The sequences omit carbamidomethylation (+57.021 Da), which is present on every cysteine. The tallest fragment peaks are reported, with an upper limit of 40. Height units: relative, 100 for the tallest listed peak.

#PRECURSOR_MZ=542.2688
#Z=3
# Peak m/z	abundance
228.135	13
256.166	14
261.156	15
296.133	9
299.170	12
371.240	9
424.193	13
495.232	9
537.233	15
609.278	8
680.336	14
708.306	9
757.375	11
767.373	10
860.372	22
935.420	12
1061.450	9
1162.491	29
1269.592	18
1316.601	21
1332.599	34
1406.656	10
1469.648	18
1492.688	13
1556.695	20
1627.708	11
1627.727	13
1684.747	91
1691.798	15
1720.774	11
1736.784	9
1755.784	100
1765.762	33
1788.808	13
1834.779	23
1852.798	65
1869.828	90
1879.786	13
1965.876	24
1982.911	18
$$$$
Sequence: RITPSSDTSDYNIR
Confidence: 0.90
Modified residues: none
Precursor mass error: -0.4 ppm
Explained intensity: 5%
Backbone bonds with an ion: 4 of 13
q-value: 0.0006
Species: Saccharomyces cerevisiae
Observed mass: 1623.785 Da
Residues the ladder does not order: R1-T3, P4-D7, D10-R14
Fragment assignments: 371.240 = b3; 680.336 = y5; 757.375 = b7; 767.373 = y6

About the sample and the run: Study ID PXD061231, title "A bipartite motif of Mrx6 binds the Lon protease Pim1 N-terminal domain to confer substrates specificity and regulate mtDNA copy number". This sample is of Saccharomyces cerevisiae origin. Digest: trypsin. Spectra were acquired on impact II. The peak lists were processed by MaxQuant, which moves fragments of known charge to their 1+ m/z.